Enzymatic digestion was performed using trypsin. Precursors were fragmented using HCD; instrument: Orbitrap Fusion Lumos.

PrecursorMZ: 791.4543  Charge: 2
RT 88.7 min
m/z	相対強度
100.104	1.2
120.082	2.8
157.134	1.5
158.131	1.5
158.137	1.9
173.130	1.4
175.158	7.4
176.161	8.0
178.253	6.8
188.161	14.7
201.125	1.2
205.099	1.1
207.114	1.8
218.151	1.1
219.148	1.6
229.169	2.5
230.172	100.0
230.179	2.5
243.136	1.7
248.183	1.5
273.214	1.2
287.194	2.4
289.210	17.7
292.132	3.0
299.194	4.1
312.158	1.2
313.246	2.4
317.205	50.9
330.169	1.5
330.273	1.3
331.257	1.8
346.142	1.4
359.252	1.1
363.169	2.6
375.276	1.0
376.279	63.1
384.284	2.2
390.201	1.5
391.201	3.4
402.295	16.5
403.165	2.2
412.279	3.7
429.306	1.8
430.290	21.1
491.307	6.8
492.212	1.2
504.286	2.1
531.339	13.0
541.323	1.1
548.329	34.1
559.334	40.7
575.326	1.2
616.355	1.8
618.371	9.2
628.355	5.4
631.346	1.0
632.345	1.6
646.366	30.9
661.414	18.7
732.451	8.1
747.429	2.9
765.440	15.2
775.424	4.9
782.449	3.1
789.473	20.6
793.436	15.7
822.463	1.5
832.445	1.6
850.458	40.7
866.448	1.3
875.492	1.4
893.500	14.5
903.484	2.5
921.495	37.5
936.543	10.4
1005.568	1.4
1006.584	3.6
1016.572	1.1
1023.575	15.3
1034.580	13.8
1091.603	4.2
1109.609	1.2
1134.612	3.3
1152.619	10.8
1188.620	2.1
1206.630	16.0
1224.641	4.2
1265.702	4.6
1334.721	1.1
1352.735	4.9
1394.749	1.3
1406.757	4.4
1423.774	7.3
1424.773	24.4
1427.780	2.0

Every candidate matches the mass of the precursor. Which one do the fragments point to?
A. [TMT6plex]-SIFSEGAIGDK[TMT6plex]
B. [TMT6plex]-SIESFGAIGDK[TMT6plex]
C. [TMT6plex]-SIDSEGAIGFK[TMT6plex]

Candidate B, [TMT6plex]-SIESFGAIGDK[TMT6plex].

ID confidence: 99%
Marked peaks: 230.172 = cleaved tag, 376.279 = y1, 317.205 = b1, 559.334 = b3, 850.458 = b6, 921.495 = b7, 548.329 = y3, 646.366 = b4, 430.290 = b2, 789.473 = y6, 661.414 = y4, 289.210 = a1, 402.295 = a2, 1206.630 = b10, 793.436 = b5, 1023.575 = y8, 765.440 = a5, 893.500 = a7, 1034.580 = b8, 531.339 = a3, 1152.619 = y9, 936.543 = y7, 618.371 = a4, 732.451 = y5, 491.307 = y2, 628.355 = b4-H2O, 775.424 = b5-H2O, 1265.702 = y10, 1091.603 = b9, 412.279 = b2-H2O, 1006.584 = a8, 1134.612 = y9-H2O, 782.449 = prec-H2O²⁺, 292.132 = int. SFG, 120.082 = Imm-F, 363.169 = int. SFGA, 903.484 = b7-H2O, 1188.620 = b10-H2O, 243.136 = int. IE, 832.445 = b6-H2O, 822.463 = a6, 330.169 = int. IES, 1005.568 = y8-H2O, 312.158 = int. IES-H2O, 1016.572 = b8-H2O, 541.323 = b3-H2O, 359.252 = y1-NH3, 205.099 = int. FG